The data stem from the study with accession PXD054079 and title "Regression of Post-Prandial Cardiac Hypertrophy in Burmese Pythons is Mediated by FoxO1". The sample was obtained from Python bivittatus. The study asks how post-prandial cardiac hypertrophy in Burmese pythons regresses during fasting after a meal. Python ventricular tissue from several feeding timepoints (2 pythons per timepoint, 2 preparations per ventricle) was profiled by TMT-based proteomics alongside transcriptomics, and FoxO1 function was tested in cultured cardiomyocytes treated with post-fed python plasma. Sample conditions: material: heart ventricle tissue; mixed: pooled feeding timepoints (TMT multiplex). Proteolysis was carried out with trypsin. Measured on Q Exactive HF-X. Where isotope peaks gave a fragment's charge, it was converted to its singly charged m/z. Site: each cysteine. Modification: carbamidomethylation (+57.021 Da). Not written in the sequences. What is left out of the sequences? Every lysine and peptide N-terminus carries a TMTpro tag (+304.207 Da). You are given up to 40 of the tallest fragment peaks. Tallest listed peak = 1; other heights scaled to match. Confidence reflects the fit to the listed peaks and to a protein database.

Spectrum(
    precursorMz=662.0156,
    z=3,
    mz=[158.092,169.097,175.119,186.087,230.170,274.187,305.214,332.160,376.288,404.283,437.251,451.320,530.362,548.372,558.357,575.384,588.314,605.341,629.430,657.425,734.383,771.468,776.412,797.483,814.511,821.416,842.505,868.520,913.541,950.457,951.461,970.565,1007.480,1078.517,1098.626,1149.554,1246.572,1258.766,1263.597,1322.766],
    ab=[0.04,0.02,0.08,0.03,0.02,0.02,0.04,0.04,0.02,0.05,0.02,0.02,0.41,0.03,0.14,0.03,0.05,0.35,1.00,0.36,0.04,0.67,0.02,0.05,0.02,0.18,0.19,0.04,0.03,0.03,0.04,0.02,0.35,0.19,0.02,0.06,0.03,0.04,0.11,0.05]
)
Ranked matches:
1. VM[+15.9949]AVNAAGESEPAYVR	fairly confident, 90%
Monoisotopic mass: 1983.0056 Da
Backbone bonds with an ion: 12 of 15
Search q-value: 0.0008
Source protein: Titin (TTN, A0A9F5I8Y1)
Residues: 16484-16499
Organism: Python bivittatus
Precursor neutral mass: 1983.025 Da
Residues whose order the peaks leave open: M2-V4, P12-A13
Assigned peaks:
158.09 y1-NH3
175.12 y1
274.19 y2
305.21 intact tag
332.16 internal PAY
376.29 a1
404.28 b1
437.25 y3
558.36 b3-CH4SO
588.31 y5-NH3
605.34 y5
657.43 b4-CH4SO
734.38 y6
771.47 b5-CH4SO
821.42 y7
842.51 b6-CH4SO
913.54 b7-CH4SO
950.46 y8
970.57 b8-CH4SO
1007.48 y9
1078.52 y10
1149.55 y11
1246.57 y12-NH3
1263.60 y12